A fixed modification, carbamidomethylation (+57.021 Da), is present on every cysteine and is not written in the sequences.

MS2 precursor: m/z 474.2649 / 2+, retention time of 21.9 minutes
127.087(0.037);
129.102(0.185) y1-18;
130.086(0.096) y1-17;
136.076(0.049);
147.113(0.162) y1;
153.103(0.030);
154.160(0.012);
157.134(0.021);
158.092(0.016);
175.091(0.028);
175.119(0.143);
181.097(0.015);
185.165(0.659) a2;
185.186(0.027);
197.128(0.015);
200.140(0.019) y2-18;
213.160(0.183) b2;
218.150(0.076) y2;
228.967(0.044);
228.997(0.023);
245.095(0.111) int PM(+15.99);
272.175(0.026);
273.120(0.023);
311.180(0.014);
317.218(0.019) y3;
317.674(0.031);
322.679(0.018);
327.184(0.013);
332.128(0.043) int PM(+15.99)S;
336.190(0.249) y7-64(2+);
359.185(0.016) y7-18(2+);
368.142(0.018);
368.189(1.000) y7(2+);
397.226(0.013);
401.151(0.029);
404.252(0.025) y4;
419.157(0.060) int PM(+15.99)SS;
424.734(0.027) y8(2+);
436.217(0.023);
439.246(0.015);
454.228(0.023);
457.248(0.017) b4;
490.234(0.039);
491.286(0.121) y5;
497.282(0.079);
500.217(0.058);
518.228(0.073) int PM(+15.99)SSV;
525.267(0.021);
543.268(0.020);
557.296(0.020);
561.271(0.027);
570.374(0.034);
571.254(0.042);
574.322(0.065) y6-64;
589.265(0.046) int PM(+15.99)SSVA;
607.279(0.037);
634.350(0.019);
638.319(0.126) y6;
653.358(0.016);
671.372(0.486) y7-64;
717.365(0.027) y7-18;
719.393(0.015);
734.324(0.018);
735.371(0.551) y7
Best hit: VLPM(+15.99)SSVAK
ID confidence: confident, 99%
Formula: C41H74N10O13S
Mass error: -0.5 ppm
Intensity explained: 79%
Bonds covered: 8 of 8
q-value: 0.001
Neutral mass: 946.515 Da
Residues whose order the peaks leave open: none

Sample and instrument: Conditions of this sample: organism: Metallosphaera javensis and Candidatus Micrarchaeota ARM-1; material: whole cells; treatment: co-culture with symbiont ARM-1. Digestion of the proteins employed trypsin. Instrument: Orbitrap Exploris 480, HCD.